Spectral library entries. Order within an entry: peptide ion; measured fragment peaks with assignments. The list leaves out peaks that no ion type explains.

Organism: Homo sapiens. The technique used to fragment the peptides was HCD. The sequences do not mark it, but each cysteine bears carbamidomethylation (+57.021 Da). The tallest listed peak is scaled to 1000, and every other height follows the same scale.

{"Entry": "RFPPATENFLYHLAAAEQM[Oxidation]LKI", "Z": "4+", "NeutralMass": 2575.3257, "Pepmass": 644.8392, "mzs": [110.072, 120.081, 187.144, 201.118, 242.186, 249.644, 260.197, 301.129, 304.177, 326.682, 391.203, 401.230, 414.214, 448.225, 530.764, 541.326, 569.319, 620.839, 648.374, 652.356, 670.368, 702.369, 737.367, 759.413, 777.417, 799.409, 829.427, 829.928, 848.453, 889.470, 913.455, 919.492, 926.527, 990.526, 1103.615], "intensities": [264, 278, 124, 372, 123, 150, 270, 140, 734, 162, 211, 186, 222, 127, 118, 344, 1000, 178, 119, 430, 430, 129, 123, 164, 147, 247, 127, 156, 191, 203, 287, 233, 149, 334, 171], "annotation": ["imm H", "imm F", "y3^2+", "b3^2+", "y2-18", "b4^2+", "y2", "int(YH)", "b2", "b6-18^2+", "b7-18^2+", "b3", "int(LYH)", "b8-18^2+", "b9^2+", "a5", "b5", "y11^2+", "y5", "b6-18", "b6", "y12^2+", "b12^2+", "y6-18", "y6", "b7", "b14^2+", "b14^2+ isotope", "y7", "y15^2+", "b8", "y8", "y9-64", "y9", "y10"]}
Chance of being right: 99%

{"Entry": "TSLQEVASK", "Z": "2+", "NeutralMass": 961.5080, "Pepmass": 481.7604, "mzs": [129.102, 130.086, 147.112, 161.091, 171.076, 173.128, 189.086, 201.123, 216.132, 234.144, 242.149, 284.160, 305.181, 371.191, 404.250, 515.280, 533.291, 643.335, 644.324, 661.351, 774.433, 843.459, 861.463], "intensities": [674, 229, 239, 727, 107, 436, 618, 178, 81, 375, 292, 336, 473, 82, 420, 197, 771, 231, 708, 1000, 677, 83, 322], "annotation": ["y1-18", "y1-17", "y1", "a2", "b2-18", "int(SL-28)", "b2", "int(SL)", "y2-18", "y2", "int(LQ)", "b3-18", "y3", "int(LQE)", "y4", "y5-18", "y5", "y6-18", "y6-17", "y6", "y7", "y8-18", "y8"]}
Chance of being right: 99%